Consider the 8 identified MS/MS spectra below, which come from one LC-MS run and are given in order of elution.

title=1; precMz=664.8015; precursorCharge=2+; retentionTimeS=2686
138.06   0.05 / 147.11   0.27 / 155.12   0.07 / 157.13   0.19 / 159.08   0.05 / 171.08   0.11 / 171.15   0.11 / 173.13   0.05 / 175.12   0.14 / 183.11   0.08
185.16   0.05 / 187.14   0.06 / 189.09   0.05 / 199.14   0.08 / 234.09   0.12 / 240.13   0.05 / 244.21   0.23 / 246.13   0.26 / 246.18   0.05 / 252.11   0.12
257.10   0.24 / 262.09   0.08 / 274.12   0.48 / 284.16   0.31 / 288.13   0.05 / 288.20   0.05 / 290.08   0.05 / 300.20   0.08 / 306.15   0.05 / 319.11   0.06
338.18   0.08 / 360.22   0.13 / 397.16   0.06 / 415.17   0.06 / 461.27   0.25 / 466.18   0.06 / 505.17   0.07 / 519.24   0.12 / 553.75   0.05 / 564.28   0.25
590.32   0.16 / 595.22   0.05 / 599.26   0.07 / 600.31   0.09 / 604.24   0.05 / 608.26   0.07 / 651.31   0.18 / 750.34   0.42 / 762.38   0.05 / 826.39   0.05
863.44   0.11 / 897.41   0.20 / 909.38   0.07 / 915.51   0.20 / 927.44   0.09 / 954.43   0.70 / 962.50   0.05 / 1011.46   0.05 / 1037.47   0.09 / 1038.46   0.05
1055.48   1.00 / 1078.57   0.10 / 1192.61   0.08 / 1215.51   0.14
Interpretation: LC(+57.02)TGFC(+57.02)ETNVK (99%)
Matched peaks:
m/z 147.11: y1 +K
m/z 246.18: y2 +V
m/z 360.22: y3 +N
m/z 461.27: y4 +T
m/z 590.32: y5 +E
m/z 750.34: y6 +C(+57.02)
m/z 897.41: y7 +F
m/z 954.43: y8 +G
m/z 1055.48: y9 +T
m/z 1215.51: y10 +C(+57.02)
m/z 608.26: y10^2+
m/z 274.12: b2 +LC(+57.02)
m/z 1037.47: y9-H2O
m/z 1038.46: y9-NH3
m/z 519.24: y9-H2O^2+
m/z 599.26: y10-H2O^2+
m/z 246.13: a2
m/z 159.08: int. TG
m/z 234.09: int. C(+57.02)T-CO
m/z 262.09: int. C(+57.02)T
m/z 288.13: int. TGF-H2O
m/z 290.08: int. C(+57.02)E
m/z 306.15: int. TGF
m/z 319.11: int. C(+57.02)TG
m/z 466.18: int. C(+57.02)TGF
m/z 505.17: int. C(+57.02)ETN

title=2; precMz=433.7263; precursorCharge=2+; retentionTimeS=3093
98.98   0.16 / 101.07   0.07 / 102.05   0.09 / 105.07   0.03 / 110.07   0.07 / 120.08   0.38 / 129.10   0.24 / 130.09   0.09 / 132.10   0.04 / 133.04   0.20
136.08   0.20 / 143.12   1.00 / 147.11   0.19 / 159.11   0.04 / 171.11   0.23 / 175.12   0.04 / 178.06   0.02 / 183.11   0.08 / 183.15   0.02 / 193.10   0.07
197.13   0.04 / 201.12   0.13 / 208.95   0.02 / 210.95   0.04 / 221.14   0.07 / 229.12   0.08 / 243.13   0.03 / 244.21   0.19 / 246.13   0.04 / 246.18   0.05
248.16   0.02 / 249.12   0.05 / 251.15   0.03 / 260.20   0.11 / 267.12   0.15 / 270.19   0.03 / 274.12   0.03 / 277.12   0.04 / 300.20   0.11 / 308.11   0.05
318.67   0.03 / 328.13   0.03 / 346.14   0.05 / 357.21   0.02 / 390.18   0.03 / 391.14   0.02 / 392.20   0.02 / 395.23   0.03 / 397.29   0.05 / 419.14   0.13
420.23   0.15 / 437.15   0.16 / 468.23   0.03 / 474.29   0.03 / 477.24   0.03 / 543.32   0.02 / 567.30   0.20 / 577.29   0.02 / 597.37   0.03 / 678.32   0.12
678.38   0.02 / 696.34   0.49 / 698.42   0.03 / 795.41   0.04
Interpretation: AVEFC(+57.02)IK (99%)
Matched peaks:
m/z 147.11: y1 +K
m/z 260.20: y2 +I
m/z 420.23: y3 +C(+57.02)
m/z 567.30: y4 +F
m/z 696.34: y5 +E
m/z 795.41: y6 +V
m/z 171.11: b2 +AV
m/z 129.10: y1-H2O
m/z 130.09: y1-NH3
m/z 678.32: y5-H2O
m/z 143.12: a2
m/z 201.12: int. VE-CO
m/z 229.12: int. VE
m/z 246.13: int. C(+57.02)I-CO
m/z 249.12: int. EF-CO
m/z 274.12: int. C(+57.02)I
m/z 277.12: int. EF
m/z 308.11: int. FC(+57.02)
m/z 419.14: int. EFC(+57.02)-H2O
m/z 437.15: int. EFC(+57.02)
m/z 102.05: imm(E)
m/z 120.08: imm(F)
m/z 133.04: imm(C(cam))

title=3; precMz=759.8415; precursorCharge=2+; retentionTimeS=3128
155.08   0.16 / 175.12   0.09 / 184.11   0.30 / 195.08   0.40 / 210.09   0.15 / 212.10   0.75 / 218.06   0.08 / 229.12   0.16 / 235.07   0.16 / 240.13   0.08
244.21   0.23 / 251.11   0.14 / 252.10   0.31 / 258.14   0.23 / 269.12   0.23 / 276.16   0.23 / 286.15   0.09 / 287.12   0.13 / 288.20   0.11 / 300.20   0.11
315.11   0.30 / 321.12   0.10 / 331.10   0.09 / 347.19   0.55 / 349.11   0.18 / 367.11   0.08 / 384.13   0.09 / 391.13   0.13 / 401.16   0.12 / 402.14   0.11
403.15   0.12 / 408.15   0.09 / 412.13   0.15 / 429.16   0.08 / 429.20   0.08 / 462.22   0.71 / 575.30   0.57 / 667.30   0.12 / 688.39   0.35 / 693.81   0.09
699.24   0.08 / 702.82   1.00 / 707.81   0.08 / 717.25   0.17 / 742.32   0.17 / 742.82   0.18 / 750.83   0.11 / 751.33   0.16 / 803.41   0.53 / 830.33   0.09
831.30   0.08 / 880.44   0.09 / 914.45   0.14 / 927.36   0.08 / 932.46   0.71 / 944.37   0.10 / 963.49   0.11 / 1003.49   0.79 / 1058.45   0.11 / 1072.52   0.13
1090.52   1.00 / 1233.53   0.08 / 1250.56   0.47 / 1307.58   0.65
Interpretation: NPGC(+57.02)SAEDIIDAEK (99%)
Matched peaks:
m/z 276.16: y2 +EK
m/z 347.19: y3 +A
m/z 462.22: y4 +D
m/z 575.30: y5 +I
m/z 688.39: y6 +I
m/z 803.41: y7 +D
m/z 932.46: y8 +E
m/z 1003.49: y9 +A
m/z 1090.52: y10 +S
m/z 1250.56: y11 +C(+57.02)
m/z 1307.58: y12 +G
m/z 702.82: y13^2+ +P
m/z 212.10: b2 +NP
m/z 269.12: b3 +G
m/z 831.30: b8
m/z 944.37: b9 +I
m/z 258.14: y2-H2O
m/z 914.45: y8-H2O
m/z 1072.52: y10-H2O
m/z 1233.53: y11-NH3
m/z 693.81: y13-H2O^2+
m/z 195.08: b2-NH3
m/z 251.11: b3-H2O
m/z 252.10: b3-NH3
m/z 412.13: b4-NH3
m/z 699.24: b7-NH3
m/z 927.36: b9-NH3
m/z 184.11: a2
m/z 750.83: p-H2O^2+
m/z 751.33: p-NH3^2+
m/z 155.08: int. PG
m/z 218.06: int. GC(+57.02)
m/z 229.12: int. DI
m/z 315.11: int. PGC(+57.02)
m/z 402.14: int. PGC(+57.02)S
m/z 403.15: int. SAED
m/z 429.20: int. AEDI

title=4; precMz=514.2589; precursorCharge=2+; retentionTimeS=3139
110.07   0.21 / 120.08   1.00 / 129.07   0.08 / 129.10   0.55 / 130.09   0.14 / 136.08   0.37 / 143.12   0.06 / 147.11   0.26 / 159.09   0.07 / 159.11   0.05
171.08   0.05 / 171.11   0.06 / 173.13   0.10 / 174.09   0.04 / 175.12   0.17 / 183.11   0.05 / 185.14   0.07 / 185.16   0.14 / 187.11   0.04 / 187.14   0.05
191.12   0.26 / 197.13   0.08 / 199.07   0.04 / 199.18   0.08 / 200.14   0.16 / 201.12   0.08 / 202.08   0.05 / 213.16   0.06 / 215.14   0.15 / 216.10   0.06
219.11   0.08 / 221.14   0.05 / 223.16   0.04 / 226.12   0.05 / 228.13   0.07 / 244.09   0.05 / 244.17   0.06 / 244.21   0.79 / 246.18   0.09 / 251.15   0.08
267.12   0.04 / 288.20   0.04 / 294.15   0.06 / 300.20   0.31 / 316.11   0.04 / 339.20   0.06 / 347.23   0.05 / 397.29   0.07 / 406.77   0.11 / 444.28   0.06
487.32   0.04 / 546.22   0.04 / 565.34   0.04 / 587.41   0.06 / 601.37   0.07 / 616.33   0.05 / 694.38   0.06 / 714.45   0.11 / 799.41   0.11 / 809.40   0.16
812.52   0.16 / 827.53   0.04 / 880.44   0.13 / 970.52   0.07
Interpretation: FADEAFTVK (99%)
Matched peaks:
m/z 147.11: y1 +K
m/z 246.18: y2 +V
m/z 347.23: y3 +T
m/z 565.34: y5 +AF
m/z 694.38: y6 +E
m/z 809.40: y7 +D
m/z 880.44: y8 +A
m/z 219.11: b2 +FA
m/z 129.10: y1-H2O
m/z 130.09: y1-NH3
m/z 191.12: a2
m/z 316.11: int. ADE
m/z 120.08: imm(F)

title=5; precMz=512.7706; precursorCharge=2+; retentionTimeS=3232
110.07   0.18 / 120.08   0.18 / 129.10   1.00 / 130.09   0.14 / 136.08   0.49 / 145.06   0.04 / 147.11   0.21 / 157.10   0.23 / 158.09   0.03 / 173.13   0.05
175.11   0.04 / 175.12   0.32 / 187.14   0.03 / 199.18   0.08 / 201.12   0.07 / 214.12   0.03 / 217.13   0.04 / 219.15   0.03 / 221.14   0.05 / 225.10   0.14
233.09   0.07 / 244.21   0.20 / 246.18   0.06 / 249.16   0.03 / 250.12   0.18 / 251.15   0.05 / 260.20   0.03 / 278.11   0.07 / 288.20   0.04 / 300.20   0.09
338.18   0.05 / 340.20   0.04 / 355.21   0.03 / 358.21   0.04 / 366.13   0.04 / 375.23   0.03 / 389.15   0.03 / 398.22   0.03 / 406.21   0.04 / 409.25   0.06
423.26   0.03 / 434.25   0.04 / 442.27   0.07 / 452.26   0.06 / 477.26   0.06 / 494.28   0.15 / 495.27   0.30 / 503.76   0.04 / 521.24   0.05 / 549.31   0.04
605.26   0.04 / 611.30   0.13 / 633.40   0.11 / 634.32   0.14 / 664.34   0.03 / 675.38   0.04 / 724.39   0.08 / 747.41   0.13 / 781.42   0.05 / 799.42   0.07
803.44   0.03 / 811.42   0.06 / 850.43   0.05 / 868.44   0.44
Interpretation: GVGSLSDYVK (99%)
Matched peaks:
m/z 147.11: y1 +K
m/z 246.18: y2 +V
m/z 409.25: y3 +Y
m/z 611.30: y5 +SD
m/z 724.39: y6 +L
m/z 811.42: y7 +S
m/z 406.21: y7^2+
m/z 868.44: y8 +G
m/z 157.10: b2 +GV
m/z 214.12: b3 +G
m/z 130.09: y1-NH3
m/z 850.43: y8-H2O
m/z 129.10: a2
m/z 503.76: p-H2O^2+
m/z 145.06: int. GS
m/z 173.13: int. SL-CO
m/z 201.12: int. SL
m/z 366.13: int. SDY
m/z 136.08: imm(Y)

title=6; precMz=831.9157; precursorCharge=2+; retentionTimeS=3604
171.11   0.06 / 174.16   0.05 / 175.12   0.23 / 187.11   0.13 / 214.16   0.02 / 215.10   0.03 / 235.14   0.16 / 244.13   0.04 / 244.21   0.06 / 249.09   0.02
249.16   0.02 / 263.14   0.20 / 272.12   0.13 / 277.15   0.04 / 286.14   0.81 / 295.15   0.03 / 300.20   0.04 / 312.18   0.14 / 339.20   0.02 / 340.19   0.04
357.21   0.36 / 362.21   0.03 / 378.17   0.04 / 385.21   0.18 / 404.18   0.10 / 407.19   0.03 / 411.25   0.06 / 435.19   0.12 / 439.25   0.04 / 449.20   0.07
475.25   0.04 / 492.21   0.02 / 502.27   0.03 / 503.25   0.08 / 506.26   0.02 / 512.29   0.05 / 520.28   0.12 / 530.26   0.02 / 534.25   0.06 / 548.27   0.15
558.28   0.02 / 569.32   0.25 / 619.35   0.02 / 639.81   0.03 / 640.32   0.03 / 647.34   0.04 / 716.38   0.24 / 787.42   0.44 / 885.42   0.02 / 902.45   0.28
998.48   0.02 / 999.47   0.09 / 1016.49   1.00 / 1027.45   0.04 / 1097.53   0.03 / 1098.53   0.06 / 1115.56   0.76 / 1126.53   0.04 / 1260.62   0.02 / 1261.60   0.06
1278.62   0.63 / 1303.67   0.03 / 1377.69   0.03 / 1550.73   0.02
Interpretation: LGDVYVNDAFGTVHR (99%)
Matched peaks:
m/z 175.12: y1 +R
m/z 312.18: y2 +H
m/z 411.25: y3 +V
m/z 512.29: y4 +T
m/z 569.32: y5 +G
m/z 716.38: y6 +F
m/z 787.42: y7 +A
m/z 902.45: y8 +D
m/z 1016.49: y9 +N
m/z 1115.56: y10 +V
m/z 558.28: y10^2+
m/z 1278.62: y11 +Y
m/z 639.81: y11^2+
m/z 1377.69: y12 +V
m/z 171.11: b2 +LG
m/z 286.14: b3 +D
m/z 385.21: b4 +V
m/z 548.27: b5 +Y
m/z 647.34: b6 +V
m/z 295.15: y2-NH3
m/z 885.42: y8-NH3
m/z 998.48: y9-H2O
m/z 999.47: y9-NH3
m/z 1098.53: y10-NH3
m/z 1260.62: y11-H2O
m/z 1261.60: y11-NH3
m/z 530.26: b5-H2O
m/z 357.21: a4
m/z 520.28: a5
m/z 619.35: a6
m/z 187.11: int. DV-CO
m/z 215.10: int. DV
m/z 235.14: int. VY-CO
m/z 263.14: int. VY
m/z 272.12: int. GDV
m/z 362.21: int. VYV
m/z 378.17: int. DVY
m/z 435.19: int. GDVY
m/z 492.21: int. YVND
m/z 640.32: y11^2+ isotope

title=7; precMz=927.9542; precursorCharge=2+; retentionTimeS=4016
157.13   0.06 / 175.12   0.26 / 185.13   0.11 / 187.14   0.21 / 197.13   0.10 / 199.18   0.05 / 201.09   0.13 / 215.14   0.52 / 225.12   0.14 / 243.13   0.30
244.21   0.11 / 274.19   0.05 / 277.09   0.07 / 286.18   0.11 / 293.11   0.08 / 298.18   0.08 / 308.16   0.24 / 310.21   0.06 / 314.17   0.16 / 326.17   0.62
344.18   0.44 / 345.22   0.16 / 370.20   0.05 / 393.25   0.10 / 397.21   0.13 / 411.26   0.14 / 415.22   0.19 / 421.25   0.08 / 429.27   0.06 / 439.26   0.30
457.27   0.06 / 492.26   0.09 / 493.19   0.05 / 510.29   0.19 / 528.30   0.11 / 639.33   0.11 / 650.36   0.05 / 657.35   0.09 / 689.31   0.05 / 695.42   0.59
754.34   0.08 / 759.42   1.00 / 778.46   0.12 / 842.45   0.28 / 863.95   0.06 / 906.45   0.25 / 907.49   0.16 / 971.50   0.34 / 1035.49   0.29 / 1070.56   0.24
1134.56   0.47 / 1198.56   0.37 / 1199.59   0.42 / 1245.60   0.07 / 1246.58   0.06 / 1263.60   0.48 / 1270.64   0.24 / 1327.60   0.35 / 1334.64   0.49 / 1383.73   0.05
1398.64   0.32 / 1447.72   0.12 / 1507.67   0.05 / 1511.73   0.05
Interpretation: ELTLAEYEM(+15.99)PGLM(+15.99)AVR (99%)
Matched peaks:
m/z 175.12: y1 +R
m/z 274.19: y2 +V
m/z 345.22: y3 +A
m/z 492.26: y4 +M(+15.99)
m/z 759.42: y7 +PGL
m/z 906.45: y8 +M(+15.99)
m/z 1035.49: y9 +E
m/z 1198.56: y10 +Y
m/z 1327.60: y11 +E
m/z 1398.64: y12 +A
m/z 1511.73: y13 +L
m/z 243.13: b2 +EL
m/z 344.18: b3 +T
m/z 457.27: b4 +L
m/z 528.30: b5 +A
m/z 657.35: b6 +E
m/z 695.42: y7-CH4SO
m/z 842.45: y8-CH4SO
m/z 971.50: y9-CH4SO
m/z 1134.56: y10-CH4SO
m/z 1263.60: y11-CH4SO
m/z 1334.64: y12-CH4SO
m/z 1447.72: y13-CH4SO
m/z 225.12: b2-H2O
m/z 326.17: b3-H2O
m/z 439.26: b4-H2O
m/z 510.29: b5-H2O
m/z 639.33: b6-H2O
m/z 215.14: a2
m/z 429.27: a4
m/z 157.13: int. LA-CO
m/z 185.13: int. LA
m/z 201.09: int. AE
m/z 277.09: int. EM(+15.99)
m/z 286.18: int. TLA
m/z 293.11: int. EY
m/z 314.17: int. LAE
m/z 415.22: int. TLAE
m/z 493.19: int. AEYE

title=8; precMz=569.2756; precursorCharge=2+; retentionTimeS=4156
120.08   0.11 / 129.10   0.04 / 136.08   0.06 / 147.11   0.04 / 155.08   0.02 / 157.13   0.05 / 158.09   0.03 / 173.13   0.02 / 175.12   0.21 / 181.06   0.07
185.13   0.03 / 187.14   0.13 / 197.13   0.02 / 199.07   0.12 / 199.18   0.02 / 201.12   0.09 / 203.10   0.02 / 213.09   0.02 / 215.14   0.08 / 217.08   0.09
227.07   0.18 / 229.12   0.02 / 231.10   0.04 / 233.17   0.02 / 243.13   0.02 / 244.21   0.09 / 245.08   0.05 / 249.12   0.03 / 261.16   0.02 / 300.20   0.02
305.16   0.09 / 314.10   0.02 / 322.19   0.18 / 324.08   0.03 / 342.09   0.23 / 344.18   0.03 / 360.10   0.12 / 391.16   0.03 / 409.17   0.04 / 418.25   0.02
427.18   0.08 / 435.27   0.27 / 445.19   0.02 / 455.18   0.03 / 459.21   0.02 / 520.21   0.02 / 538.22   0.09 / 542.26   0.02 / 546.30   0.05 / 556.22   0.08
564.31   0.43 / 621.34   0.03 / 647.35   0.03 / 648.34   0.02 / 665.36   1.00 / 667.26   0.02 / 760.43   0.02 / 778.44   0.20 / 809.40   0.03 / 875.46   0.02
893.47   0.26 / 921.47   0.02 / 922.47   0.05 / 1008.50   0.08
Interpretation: EDDLTEIFR (99%)
Matched peaks:
m/z 175.12: y1 +R
m/z 322.19: y2 +F
m/z 435.27: y3 +I
m/z 564.31: y4 +E
m/z 665.36: y5 +T
m/z 778.44: y6 +L
m/z 893.47: y7 +D
m/z 1008.50: y8 +D
m/z 245.08: b2 +ED
m/z 360.10: b3 +D
m/z 158.09: y1-NH3
m/z 305.16: y2-NH3
m/z 418.25: y3-NH3
m/z 546.30: y4-H2O
m/z 647.35: y5-H2O
m/z 648.34: y5-NH3
m/z 760.43: y6-H2O
m/z 875.46: y7-H2O
m/z 227.07: b2-H2O
m/z 342.09: b3-H2O
m/z 455.18: b4-H2O
m/z 556.22: b5-H2O
m/z 217.08: a2
m/z 187.14: int. LT-CO
m/z 197.13: int. LT-H2O
m/z 201.12: int. DL-CO
m/z 203.10: int. TE-CO
m/z 213.09: int. TE-H2O
m/z 215.14: int. LT
m/z 229.12: int. DL
m/z 231.10: int. TE
m/z 233.17: int. IF-CO
m/z 243.13: int. EI
m/z 261.16: int. IF
m/z 344.18: int. LTE
m/z 445.19: int. DDLT
m/z 459.21: int. DLTE
m/z 120.08: imm(F)

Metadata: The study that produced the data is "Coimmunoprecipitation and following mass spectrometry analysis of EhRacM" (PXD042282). The biological material was derived from Entamoeba histolytica HM-1:IMSS. Peptides were produced with trypsin as the protease. These spectra were measured on Orbitrap Fusion Lumos.